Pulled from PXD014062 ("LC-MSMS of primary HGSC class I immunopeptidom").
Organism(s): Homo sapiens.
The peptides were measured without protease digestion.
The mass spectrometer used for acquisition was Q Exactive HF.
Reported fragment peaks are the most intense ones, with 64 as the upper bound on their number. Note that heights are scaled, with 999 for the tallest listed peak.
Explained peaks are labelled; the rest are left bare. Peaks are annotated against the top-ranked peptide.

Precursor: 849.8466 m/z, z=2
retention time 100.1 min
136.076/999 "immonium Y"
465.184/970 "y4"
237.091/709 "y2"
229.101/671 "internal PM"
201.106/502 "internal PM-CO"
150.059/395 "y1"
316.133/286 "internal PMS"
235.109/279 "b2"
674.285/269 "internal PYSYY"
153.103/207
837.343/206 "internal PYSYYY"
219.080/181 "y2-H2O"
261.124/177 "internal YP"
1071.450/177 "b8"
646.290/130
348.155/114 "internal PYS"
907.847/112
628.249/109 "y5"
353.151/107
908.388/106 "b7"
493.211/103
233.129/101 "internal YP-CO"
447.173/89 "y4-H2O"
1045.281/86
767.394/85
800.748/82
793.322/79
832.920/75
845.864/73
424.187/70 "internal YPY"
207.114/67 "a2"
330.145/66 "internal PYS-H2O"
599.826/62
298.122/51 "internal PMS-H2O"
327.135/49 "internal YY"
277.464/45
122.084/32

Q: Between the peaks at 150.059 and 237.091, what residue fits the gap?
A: Between the peaks lies a gap of 87.032, matching serine (S), for which the residue mass is 87.032.

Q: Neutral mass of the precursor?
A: 1697.679 Da, the result of (m/z minus 1.00728) times 2.

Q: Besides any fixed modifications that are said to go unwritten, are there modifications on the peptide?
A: Modifications to report: none.

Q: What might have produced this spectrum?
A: YAYPYSYYYPMSM (99%)

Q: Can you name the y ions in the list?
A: y1, y2, y4 and y5.

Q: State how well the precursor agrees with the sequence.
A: Computed m/z 849.8464, giving +0.3 ppm error.